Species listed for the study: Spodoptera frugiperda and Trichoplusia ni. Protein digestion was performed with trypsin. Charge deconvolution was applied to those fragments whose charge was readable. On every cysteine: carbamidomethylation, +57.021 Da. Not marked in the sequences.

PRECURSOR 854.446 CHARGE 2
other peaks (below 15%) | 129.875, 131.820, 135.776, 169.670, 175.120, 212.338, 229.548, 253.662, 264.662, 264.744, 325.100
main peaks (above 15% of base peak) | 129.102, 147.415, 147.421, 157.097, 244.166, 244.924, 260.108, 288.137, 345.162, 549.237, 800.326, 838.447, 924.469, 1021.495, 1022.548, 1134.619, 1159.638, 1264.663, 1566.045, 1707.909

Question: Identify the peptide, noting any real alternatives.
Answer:
1. (+43.01)-LMGVNQAIEHNTLPK 0.85

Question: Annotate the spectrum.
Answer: 129.102 (a_1); 157.097 (b_1); 244.166 (y_2); 288.137 (b_2); 345.162 (b_3); 838.447 (y_7); 1022.548 (y_9); 1264.663 (y_11)

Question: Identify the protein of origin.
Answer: Protein argonaute-2-like (LOC113497680, A0A7E5VYF7, Trichoplusia ni), residues 796 to 810.

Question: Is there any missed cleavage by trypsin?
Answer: Zero missed sites.